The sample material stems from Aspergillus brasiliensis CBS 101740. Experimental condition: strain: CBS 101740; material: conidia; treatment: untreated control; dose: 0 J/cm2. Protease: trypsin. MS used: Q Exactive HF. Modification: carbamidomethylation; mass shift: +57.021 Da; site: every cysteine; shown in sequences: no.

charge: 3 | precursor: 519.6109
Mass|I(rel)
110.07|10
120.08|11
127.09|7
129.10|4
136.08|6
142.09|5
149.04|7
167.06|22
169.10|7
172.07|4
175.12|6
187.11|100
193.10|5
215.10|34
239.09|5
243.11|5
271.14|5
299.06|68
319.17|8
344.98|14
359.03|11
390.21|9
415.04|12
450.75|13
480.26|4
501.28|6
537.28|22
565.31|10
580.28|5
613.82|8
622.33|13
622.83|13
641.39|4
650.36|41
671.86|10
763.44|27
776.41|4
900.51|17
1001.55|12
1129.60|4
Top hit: E(+14.02)AVNGATHILFASGR - 90%
Modified residues: methylation on E1; Molecular formula: C68H109N21O21; Calculated mass: 1555.8107 Da; Error: +0.1 ppm; Source protein: FAD/NAD(P)-binding domain-containing protein (ASPBRDRAFT_56657, A0A1L9UDZ1); Residues: 277-291; Order taken from the database: E1-A2, G5-A6, S13-G14
Marked peaks: a2+ = 187.11, y6+ = 650.36, b2+ = 215.10, y7+ = 763.44, y5+ = 537.28, y8+ = 900.51, y12++ M+1 = 622.83, y12++ = 622.33, y8++ = 450.75, y9+ = 1001.55, immonium F = 120.08, y11++ = 565.31, immonium H = 110.07, y13++ = 671.86, y4+ = 390.21, y12-NH3++ = 613.82, y3+ = 319.17, y1+ = 175.12, y9++ = 501.28, int(NGA) = 243.11, int(VNG) = 271.14, int(NG) = 172.07, y11+ = 1129.60